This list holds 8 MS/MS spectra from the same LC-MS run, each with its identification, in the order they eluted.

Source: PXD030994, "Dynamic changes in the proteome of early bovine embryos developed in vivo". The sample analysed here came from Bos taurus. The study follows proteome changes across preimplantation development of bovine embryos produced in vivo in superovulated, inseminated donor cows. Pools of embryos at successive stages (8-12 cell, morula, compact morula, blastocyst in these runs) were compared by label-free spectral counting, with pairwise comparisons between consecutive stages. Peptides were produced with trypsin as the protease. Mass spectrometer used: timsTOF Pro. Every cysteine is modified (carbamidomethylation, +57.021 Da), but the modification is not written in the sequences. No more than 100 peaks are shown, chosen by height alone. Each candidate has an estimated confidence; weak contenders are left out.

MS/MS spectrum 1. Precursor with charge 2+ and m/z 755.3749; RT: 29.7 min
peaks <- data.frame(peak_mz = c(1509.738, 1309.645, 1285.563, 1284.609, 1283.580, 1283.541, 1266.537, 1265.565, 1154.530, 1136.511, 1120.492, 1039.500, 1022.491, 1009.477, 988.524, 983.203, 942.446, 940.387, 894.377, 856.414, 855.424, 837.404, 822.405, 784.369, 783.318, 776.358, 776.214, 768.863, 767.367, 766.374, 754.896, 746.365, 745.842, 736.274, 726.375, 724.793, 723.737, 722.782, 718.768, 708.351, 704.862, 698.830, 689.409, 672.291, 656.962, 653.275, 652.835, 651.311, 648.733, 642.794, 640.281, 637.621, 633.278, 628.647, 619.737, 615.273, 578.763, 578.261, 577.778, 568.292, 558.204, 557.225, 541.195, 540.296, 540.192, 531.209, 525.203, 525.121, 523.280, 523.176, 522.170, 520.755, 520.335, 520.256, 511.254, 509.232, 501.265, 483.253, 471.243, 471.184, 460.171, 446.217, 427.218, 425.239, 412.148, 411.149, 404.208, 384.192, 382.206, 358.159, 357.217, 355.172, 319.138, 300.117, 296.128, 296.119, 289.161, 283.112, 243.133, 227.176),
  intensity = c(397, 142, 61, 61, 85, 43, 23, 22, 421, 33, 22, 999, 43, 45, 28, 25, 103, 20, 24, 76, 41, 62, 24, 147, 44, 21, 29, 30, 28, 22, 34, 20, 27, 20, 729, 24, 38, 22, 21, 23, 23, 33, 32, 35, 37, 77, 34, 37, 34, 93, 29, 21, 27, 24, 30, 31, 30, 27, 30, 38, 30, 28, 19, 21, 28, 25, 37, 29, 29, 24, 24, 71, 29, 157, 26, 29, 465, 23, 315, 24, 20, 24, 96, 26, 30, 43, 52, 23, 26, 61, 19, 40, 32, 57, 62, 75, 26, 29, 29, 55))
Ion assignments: y4 404.208, y5 +P 501.265, y7 +PQ 726.375, y8 +E 855.424, y9 +S 942.446, y10 +P 1039.500, y10^2+ 520.256, y11 +D 1154.530, y11^2+ 577.778, y12 +E 1283.580, y13^2+ +L 698.830, b2 +IL 227.176, b4 +ED 471.243, b5 +P 568.292, b7 +SE 784.369, b9 +PQ 1009.477, y5-18 483.253, y7-17^2+ 355.172, y8-18 837.404, y10-17 1022.491, y10-18^2+ 511.254, y11-18 1136.511, y12-18 1265.565, y12-17 1266.537, y12-18^2+ 633.278, prec-18^2+ 746.365, prec 1509.738, LE internal 243.133, DPS internal 300.117, LED internal 358.159, PQPGE internal 509.232, y10^2+ iso1 520.755
Best match: ILEDPSEPQPGEAK [near certain]
Formula: C65H104N16O25; Mass error: -0.4 ppm; Intensity explained: 66%; Cleavages seen: 9 of 13; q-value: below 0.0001; Taxon: Bos taurus

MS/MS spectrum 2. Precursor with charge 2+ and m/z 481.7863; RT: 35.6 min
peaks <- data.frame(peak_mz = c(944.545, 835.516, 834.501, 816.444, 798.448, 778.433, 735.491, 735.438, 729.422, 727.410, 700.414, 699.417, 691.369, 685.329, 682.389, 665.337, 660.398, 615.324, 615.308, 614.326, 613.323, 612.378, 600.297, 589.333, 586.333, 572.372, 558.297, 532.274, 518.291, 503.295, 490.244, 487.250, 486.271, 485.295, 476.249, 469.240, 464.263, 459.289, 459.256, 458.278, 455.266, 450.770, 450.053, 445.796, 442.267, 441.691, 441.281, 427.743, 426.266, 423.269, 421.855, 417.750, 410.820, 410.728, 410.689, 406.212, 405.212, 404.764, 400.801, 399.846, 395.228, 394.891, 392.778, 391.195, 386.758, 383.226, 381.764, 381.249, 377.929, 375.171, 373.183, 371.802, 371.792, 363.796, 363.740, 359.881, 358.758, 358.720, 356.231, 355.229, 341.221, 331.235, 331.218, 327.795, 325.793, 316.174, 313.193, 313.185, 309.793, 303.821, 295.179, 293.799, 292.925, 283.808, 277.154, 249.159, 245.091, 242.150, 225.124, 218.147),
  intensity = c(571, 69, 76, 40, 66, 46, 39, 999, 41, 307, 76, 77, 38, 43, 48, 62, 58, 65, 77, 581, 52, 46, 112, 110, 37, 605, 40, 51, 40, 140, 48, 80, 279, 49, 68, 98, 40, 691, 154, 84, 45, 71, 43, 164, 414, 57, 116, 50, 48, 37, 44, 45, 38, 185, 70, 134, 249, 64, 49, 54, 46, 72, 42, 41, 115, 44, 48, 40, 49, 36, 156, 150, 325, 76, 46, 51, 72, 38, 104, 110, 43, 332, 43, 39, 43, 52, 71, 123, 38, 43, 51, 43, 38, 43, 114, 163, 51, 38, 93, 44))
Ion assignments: y2 +AK 218.147, y3 +L 331.235, y4 +Q 459.289, y5 +I 572.372, y6 +Y 735.438, y7 +V 834.501, y7^2+ 417.750, b3 +QVY 391.195, b7 816.444, y4-18 441.281, y4-17 442.267, b3-18 373.183, b4-18 486.271, b4-17 487.250, b5-18 614.326, b5-17 615.308, b6-18 727.410, b7-18 798.448, IQ internal 242.150, YI-28 internal 249.159, YI internal 277.154, QLA internal 313.185, IQL internal 355.229, YIQ internal 405.212, IQLA internal 426.266, YIQL internal 518.291, YIQ internal iso1 406.212, b5-18 iso1 615.324
Best match: QVYIQLAK [near certain]
Formula: C45H75N11O12; Mass error: -1.7 ppm; Intensity explained: 53%; Cleavages seen: 7 of 7; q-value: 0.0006; Taxon: Bos taurus

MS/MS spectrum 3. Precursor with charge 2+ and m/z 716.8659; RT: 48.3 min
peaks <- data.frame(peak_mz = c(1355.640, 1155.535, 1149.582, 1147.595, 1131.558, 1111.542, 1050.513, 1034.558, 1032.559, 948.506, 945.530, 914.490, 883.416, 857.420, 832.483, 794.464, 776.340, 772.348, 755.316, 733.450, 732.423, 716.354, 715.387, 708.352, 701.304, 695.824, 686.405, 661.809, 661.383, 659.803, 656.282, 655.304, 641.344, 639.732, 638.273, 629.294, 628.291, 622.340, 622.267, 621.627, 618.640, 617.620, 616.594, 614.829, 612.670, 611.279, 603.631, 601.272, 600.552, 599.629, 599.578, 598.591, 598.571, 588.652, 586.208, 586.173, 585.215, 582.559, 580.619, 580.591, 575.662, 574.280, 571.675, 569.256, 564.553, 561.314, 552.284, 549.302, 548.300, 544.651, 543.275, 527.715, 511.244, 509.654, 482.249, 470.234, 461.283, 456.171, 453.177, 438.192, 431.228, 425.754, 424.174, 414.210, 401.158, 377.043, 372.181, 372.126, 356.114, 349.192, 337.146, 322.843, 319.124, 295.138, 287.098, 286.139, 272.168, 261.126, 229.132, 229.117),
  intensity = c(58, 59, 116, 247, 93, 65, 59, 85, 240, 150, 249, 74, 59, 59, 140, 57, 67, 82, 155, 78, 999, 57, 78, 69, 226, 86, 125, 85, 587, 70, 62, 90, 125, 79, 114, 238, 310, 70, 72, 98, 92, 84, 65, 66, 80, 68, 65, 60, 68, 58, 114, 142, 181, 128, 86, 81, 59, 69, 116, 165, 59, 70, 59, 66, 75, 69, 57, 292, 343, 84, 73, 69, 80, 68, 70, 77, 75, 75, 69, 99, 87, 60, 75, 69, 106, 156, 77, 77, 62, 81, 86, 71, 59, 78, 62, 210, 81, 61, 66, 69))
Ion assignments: y5 548.300, y6 +I 661.383, y7 +A 732.423, y9 +NV 945.530, y10 +S 1032.559, y11 +D 1147.595, b3 +GDI 286.139, b4 +D 401.158, b7 +SNV 701.304, b8 +A 772.348, b6-17 585.215, b8-17 755.316, b12-17 1155.535, prec-17^2+ 708.352
Best match: GDIDSNVAISLSNK [very likely]
Formula: C59H101N17O24; Mass error: -2.3 ppm; Intensity explained: 32%; Cleavages seen: 6 of 13; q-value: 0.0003; Taxon: Bos taurus

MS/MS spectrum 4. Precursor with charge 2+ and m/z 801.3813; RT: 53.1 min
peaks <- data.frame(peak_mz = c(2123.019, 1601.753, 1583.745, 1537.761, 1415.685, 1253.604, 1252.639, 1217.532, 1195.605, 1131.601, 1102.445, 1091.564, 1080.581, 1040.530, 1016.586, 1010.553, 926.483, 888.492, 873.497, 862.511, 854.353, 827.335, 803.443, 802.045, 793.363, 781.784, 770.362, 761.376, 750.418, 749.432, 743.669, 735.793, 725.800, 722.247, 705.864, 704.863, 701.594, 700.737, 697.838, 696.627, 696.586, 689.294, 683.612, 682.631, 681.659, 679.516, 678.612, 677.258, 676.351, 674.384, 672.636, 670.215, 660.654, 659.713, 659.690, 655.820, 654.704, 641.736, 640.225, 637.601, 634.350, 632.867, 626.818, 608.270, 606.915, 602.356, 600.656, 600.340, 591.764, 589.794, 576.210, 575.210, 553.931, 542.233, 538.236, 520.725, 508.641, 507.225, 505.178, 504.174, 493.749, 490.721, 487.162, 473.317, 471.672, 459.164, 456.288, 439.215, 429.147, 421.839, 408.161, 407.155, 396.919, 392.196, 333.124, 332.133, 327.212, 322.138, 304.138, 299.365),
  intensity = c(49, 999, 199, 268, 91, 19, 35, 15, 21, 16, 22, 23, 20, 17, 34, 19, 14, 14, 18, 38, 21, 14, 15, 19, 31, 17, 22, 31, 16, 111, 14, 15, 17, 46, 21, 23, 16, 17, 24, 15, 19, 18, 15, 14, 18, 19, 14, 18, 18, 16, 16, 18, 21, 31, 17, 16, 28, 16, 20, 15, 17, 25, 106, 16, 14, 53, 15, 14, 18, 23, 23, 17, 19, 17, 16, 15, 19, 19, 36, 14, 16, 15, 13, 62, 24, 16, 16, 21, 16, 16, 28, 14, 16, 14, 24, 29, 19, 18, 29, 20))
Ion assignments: y4 473.317, y5 +E 602.356, y6 +F 749.432, y7 +L 862.511, y9 +AM[Oxidation] 1080.581, y10 +D 1195.605, y11 +G 1252.639, y11^2+ 626.818, y12 +Y 1415.685, b4 407.155, y4-17 456.288, y9-64 1016.586, y10-17^2+ 589.794, b5-18 504.174, b6-18 575.210, b7-18 722.247, a3 322.138, prec 1601.753
Best match: EGYGDAM[Oxidation]LFEGLRK [near certain]
Formula: C70H108N18O23S; Mass error: -4.7 ppm; Intensity explained: 46%; Cleavages seen: 8 of 13; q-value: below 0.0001; Taxon: Bos taurus

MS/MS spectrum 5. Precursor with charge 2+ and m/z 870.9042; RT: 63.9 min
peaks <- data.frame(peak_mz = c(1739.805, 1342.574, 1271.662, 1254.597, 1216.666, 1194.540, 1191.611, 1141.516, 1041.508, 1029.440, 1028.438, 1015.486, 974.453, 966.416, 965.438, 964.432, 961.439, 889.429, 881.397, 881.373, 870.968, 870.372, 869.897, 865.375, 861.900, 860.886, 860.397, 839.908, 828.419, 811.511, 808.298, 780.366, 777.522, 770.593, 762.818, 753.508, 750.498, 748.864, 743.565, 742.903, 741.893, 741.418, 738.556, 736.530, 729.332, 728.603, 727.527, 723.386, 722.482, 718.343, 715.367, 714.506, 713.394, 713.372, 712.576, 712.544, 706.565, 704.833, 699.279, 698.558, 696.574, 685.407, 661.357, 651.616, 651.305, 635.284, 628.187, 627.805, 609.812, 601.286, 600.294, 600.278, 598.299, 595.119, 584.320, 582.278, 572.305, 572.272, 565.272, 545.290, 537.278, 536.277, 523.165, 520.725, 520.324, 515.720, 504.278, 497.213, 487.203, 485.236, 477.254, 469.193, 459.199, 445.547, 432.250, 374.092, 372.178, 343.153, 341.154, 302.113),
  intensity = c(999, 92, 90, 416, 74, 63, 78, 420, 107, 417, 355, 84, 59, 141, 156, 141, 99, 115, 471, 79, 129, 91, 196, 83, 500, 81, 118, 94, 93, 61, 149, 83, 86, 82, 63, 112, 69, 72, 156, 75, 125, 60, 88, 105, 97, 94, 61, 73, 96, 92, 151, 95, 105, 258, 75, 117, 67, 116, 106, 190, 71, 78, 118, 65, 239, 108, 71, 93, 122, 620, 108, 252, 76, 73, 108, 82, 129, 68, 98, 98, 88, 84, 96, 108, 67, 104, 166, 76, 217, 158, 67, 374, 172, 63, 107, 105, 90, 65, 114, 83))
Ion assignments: y4 504.278, y5 +M[Oxidation] 651.305, y6 +E 780.366, y7 +T 881.397, y8 +M[Oxidation] 1028.438, y9 +I 1141.516, y10 +L 1254.597, y10^2+ 627.805, y12^2+ +LE 748.864, b4 487.203, b5 +L 600.294, b6 +I 713.372, b7 +M[Oxidation] 860.397, b8 +T 961.439, y8-64 964.432, b4-18 469.193, b5-18 582.278, prec-18^2+ 861.900, y8-64 iso1 965.438, y8 iso1 1029.440
Best match: EDLELIM[Oxidation]TEM[Oxidation]EISR [near certain]
Formula: C71H121N17O29S2; Mass error: -1.1 ppm; Intensity explained: 34%; Cleavages seen: 8 of 13; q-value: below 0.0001

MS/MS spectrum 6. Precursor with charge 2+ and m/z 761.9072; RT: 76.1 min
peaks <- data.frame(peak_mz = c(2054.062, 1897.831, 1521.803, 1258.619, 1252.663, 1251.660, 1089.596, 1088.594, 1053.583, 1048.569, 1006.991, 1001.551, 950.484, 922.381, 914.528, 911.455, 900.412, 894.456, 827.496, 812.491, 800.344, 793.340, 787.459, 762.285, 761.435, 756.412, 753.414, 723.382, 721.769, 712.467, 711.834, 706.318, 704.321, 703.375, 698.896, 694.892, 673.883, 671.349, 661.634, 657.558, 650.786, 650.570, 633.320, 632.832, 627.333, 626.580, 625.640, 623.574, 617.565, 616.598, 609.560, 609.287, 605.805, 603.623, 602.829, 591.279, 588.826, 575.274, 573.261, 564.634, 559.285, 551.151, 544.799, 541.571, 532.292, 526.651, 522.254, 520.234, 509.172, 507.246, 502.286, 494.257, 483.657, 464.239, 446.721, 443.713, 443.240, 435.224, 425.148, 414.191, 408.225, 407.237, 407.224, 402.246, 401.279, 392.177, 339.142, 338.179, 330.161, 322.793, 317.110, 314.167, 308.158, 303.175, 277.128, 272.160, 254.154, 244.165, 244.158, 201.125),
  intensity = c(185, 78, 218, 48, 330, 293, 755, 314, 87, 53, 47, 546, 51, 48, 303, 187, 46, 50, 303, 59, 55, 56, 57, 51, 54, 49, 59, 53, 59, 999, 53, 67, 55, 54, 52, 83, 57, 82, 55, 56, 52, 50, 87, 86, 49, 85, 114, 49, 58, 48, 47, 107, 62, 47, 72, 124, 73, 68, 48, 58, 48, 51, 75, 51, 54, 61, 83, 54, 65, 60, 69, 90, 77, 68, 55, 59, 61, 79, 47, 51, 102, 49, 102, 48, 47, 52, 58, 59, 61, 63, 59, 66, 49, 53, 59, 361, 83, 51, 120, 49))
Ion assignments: y6 712.467, y7 +D 827.496, y8 +S 914.528, y9 +S 1001.551, y10 +S 1088.594, y10^2+ 544.799, y11 +Y 1251.660, b3 +SAL 272.160, b4 +Y 435.224, b5 +S 522.254, b6 +S 609.287, b6-18 591.279, b8-18 793.340, a3 244.165, a5 494.257, y11 iso1 1252.663
Best match: SALYSSSDPLTLLR [near certain]
Formula: C67H111N17O23; Mass error: -2.6 ppm; Intensity explained: 40%; Cleavages seen: 6 of 13; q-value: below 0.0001; Taxon: Bos taurus

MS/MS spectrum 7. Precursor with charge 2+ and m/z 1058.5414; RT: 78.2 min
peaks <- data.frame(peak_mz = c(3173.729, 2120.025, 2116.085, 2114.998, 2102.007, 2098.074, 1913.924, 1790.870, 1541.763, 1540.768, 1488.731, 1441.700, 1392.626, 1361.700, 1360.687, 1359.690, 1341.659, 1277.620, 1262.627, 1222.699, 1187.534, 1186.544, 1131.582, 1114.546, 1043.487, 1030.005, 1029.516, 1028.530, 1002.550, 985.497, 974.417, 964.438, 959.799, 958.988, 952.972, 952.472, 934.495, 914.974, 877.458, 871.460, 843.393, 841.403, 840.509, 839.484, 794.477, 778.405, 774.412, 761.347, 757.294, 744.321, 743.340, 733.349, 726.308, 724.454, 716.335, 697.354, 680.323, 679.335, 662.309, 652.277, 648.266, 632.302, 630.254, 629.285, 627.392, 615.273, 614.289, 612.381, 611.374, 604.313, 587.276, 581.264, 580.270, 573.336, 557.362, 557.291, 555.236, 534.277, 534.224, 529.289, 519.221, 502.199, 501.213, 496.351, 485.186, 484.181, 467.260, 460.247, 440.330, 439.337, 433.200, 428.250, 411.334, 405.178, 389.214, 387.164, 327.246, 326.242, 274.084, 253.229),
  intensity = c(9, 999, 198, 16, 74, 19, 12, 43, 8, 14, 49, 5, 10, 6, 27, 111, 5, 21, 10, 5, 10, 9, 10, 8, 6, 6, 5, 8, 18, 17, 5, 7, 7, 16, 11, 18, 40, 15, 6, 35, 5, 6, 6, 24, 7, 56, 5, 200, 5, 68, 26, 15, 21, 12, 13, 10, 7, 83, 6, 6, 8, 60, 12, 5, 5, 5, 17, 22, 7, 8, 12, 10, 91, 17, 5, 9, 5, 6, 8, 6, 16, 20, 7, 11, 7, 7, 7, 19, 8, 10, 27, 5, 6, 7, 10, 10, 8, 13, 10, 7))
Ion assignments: y4 389.214, y5 +A 460.247, y6 +L 573.336, y8 +SN 774.412, y9 +P 871.460, y10 +N 985.497, y11 +E 1114.546, y12 +Y 1277.620, y13 +D 1392.626, y17 1790.870, y18^2+ +L 952.472, b3 +IVL 326.242, b5 +IG 496.351, b6 +D 611.374, b7 +L 724.454, b8 +D 839.484, b9 +Y 1002.550, b10 +E 1131.582, prec 2116.085, y18^2+ iso1 952.972
Best match: IVLIGDLDYENPSNLAAGNK [very likely]
Formula: C93H150N24O32; Mass error: -7.8 ppm; Intensity explained: 17%; Cleavages seen: 13 of 19; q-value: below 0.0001; Taxon: Bos taurus

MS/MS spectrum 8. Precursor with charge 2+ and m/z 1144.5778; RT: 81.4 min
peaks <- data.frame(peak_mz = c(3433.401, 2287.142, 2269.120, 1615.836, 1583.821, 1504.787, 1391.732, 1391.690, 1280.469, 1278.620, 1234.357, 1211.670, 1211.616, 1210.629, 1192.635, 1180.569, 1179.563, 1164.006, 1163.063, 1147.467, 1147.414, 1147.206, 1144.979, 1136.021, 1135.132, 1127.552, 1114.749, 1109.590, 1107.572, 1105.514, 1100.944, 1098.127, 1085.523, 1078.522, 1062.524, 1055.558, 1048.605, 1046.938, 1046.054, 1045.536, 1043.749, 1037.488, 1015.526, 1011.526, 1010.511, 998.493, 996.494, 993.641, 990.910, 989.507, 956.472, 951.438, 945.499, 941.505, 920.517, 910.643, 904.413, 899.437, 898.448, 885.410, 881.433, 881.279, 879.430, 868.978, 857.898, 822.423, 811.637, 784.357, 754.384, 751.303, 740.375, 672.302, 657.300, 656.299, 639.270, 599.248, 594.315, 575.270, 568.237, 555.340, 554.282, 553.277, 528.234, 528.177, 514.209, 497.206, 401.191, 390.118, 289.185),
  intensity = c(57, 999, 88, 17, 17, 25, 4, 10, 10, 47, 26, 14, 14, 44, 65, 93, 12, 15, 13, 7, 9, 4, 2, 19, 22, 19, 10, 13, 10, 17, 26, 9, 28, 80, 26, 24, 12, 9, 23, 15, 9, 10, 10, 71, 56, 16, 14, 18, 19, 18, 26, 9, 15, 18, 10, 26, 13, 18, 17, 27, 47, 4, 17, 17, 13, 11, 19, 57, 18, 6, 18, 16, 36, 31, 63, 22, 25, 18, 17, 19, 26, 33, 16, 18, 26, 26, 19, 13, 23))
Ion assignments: y4 553.277, y9 1078.522, y10 +T 1179.563, y11 +V 1278.620, y12 +I 1391.732, y13 +I 1504.787, b5 528.234, b7 +GA 656.299, b8 +Q 784.357, b10 +II 1010.511, b11 +V 1109.590, b12 +T 1210.629, y14-17 1615.836, b6-17 568.237, b7-17 639.270, b9-18 879.430, b12-18 1192.635
Best match: QAAEQGAQIIVTPEDALYGWK [very likely]
Formula: C103H158N26O33; Mass error: -3.2 ppm; Intensity explained: 20%; Cleavages seen: 8 of 20; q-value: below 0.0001; Taxon: Bos taurus